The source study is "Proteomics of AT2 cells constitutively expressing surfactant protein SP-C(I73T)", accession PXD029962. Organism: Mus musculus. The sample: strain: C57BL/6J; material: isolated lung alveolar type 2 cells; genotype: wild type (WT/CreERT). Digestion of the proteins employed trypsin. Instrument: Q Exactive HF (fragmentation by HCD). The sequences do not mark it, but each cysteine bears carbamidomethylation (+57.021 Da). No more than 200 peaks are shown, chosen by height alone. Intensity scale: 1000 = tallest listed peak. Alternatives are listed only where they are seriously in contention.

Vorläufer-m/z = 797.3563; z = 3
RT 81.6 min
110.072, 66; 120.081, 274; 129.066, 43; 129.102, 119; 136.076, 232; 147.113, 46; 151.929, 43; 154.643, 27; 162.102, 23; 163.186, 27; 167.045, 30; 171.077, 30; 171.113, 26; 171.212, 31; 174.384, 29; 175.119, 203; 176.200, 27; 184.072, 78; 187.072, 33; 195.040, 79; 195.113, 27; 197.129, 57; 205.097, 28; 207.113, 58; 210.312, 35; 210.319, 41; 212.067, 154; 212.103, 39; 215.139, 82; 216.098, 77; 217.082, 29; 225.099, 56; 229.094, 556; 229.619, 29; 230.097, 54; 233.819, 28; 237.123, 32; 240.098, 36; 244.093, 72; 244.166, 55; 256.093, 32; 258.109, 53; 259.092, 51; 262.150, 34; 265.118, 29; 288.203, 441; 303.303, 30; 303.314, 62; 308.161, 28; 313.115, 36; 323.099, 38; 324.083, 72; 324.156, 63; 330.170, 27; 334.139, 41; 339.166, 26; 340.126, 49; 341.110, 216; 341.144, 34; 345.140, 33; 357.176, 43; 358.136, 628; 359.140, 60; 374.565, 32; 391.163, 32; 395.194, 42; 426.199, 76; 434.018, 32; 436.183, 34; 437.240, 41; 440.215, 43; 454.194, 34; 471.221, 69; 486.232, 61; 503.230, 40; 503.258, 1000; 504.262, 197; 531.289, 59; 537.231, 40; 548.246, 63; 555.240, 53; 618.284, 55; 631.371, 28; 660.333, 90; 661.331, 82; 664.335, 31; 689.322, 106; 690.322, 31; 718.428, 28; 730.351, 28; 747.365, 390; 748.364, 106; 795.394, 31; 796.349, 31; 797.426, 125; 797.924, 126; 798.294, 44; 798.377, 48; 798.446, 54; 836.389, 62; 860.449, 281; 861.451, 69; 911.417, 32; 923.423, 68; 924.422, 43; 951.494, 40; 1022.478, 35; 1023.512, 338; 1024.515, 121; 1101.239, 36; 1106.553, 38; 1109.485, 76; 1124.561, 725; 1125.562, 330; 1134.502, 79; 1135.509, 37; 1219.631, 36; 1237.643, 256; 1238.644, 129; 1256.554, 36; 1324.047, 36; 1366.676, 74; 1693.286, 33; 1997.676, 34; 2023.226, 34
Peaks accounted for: 175.119: y1, 262.150: y2, 503.258: y5, 618.284: y6, 689.322: y7, 836.389: y8, 923.423: y9, 1109.485: y11, 555.240: y11^2, 1256.554: y12, 225.099: b2, 548.246: b5, 503.230: b9^2, 1134.502: b10, 486.232: y5-NH3, 730.351: b7-H2O, 324.156: PPE internal, 334.139: EFG internal, 341.144: ADPG internal, 345.140: SQE internal, 437.240: PPEL internal, 110.072: immonium H, 120.081: immonium F, 504.262: y5+i, 690.322: y7+i, 924.422: y9+i, 1135.509: b10+i
Peptide call: HSPPELSQEEFGESFADPGSSR
Match probability: 0.99
Mods: none
Molecular formula: C102H148N28O39
Calculated monoisotopic mass: 2389.0458 Da
Error: +0.5 ppm
Explained intensity: 25%
Bond coverage: 12 of 21
Source protein: Protein transport protein Sec16A (Sec16a, E9QAT4)
Position in protein: 2057-2078
Organism: Mus musculus
Measured neutral mass: 2389.047 Da
Apparently also in the isolation window: NNEITYLSEQDLR, 2+, precursor 797.89. Ions: 229.094: b2, 288.203: y2, 358.136: b3, 471.221: b4, 531.289: y4, 660.333: y5, 747.365: y6, 860.449: y7, 1023.512: y8, 1124.561: y9, 1237.643: y10, 1366.676: y11